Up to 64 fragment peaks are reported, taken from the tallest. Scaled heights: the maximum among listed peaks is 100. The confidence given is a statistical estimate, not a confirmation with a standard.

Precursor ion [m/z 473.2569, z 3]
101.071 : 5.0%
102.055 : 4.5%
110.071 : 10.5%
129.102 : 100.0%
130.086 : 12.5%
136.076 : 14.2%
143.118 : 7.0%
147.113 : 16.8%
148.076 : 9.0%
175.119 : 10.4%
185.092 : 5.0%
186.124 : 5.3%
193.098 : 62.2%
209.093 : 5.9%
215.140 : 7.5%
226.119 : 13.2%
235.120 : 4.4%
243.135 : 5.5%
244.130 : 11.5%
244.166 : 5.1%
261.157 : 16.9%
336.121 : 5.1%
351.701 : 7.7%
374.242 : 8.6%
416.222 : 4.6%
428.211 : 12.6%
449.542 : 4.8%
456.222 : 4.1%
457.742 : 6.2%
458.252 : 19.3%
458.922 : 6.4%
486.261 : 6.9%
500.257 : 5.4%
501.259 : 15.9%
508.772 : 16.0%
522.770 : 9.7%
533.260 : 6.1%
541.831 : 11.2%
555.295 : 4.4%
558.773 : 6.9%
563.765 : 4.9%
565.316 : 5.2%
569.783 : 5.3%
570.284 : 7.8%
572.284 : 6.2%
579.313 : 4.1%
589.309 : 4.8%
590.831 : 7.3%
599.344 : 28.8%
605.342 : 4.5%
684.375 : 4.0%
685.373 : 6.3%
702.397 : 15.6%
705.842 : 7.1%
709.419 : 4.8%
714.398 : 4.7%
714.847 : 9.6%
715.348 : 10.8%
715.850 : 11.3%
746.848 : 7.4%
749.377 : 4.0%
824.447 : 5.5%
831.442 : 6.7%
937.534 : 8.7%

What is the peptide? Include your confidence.
  KELSEN[Deamidated]IVN[Deamidated]KNK [0.95]

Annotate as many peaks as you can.
Imm-E at 102.055, y1-H2O+ at 129.102, y1-NH3+ at 130.086, y1+ at 147.113, b3++ at 186.124, y2-NH3+ at 244.130, y2+ at 261.157, y7++ at 416.222, b8++ at 457.742, b4+ at 458.252, y4-H2O+ at 486.261, b5-NH3+ at 570.284, y10-NH3++ at 572.284, b10++ at 579.313, y7+ at 831.442

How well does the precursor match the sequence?
The theoretical value, m/z 473.2560, yields a relative error of +2.0 ppm.

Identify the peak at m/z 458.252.
m/z 458.252: b4+, the first 4 residues (KELS), charge 1+.